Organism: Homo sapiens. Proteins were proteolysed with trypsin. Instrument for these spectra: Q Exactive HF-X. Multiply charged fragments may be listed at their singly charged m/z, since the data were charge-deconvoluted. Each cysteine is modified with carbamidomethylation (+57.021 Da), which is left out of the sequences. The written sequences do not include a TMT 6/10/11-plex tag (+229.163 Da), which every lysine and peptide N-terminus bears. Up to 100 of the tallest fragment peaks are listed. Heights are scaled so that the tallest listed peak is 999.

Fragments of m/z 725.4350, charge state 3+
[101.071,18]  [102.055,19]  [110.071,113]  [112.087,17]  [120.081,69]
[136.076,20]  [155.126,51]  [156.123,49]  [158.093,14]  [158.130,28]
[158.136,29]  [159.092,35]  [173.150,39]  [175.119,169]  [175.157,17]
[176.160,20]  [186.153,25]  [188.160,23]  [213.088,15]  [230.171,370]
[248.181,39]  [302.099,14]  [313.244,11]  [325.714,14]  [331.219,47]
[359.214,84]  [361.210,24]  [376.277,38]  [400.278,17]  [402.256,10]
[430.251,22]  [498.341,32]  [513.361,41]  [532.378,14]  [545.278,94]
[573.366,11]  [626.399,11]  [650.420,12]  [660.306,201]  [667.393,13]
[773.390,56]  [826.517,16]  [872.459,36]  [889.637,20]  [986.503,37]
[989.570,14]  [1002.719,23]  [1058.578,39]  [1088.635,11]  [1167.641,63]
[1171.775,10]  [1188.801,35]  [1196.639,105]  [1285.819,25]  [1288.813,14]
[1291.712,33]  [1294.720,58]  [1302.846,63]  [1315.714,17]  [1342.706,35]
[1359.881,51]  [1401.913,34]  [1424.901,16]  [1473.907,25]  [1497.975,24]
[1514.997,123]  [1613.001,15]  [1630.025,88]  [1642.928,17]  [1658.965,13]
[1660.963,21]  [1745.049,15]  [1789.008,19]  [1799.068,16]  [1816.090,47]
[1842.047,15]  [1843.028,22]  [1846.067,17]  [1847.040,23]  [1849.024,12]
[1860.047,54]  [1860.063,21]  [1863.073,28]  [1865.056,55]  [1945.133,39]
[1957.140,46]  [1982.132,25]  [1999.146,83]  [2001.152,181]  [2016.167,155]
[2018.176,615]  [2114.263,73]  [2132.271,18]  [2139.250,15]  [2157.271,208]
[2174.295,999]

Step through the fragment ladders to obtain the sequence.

The precursor ion (m/z 725.4350, charge 3+) has a neutral mass of 2173.283 Da.

y ions, from the C-terminus, starting at water plus a proton (19.018):
y1 175.119: +156.101 = R
y2 532.378: +357.259 = K(+229.16)
y3 889.637: +357.259 = K(+229.16)
y4 1002.719: +113.082 = L/I
y5 1188.801: +186.082 = W
y6 1302.846: +114.045 = N
y7 1401.913: +99.067 = V
y8 1514.997: +113.084 = L/I
y9 1630.025: +115.028 = D
y10 1745.049: +115.024 = D
y11 1816.090: +71.041 = A
The gap from the last y ion to the whole peptide (MH+) is 358.20, which corresponds to E with the terminal +229.16

b ladder (N-terminus first), start = proton (1.007):
b1 359.214: +358.207 = E with the terminal +229.16
b2 430.251: +71.037 = A
b3 545.278: +115.027 = D
b4 660.306: +115.028 = D
b5 773.390: +113.084 = L/I
b6 872.459: +99.069 = V
b7 986.503: +114.044 = N
b? 1642.928: +656.425 = a gap (residues unknown)
MH+ less water exceeds the last b ion by 513.35, corresponding to a gap, perhaps K(+229.16) + R

Spectrum assigned to EADDIVNWLKKR (calc. 2173.283 Da). The mass differences alone cannot distinguish L from I.

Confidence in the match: 0.99
Peaks accounted for:
- 175.119: y1
- 532.378: y2
- 889.637: y3
- 1002.719: y4
- 1188.801: y5
- 1302.846: y6
- 1401.913: y7
- 1514.997: y8
- 1630.025: y9
- 1745.049: y10
- 1816.090: y11
- 359.214: b1
- 430.251: b2
- 545.278: b3
- 660.306: b4
- 773.390: b5
- 872.459: b6
- 986.503: b7
- 1642.928: b10
- 158.093: y1-17
- 1171.775: y5-17
- 1285.819: y6-17
- 1497.975: y8-17
- 1613.001: y9-17
- 1799.068: y11-17
- 331.219: a1
- 402.256: a2
- 2174.295: p
- 302.099: int. ADD
- 102.055: imm E
- 112.087: imm R-17
- 159.092: imm W
- 230.171: cleaved tag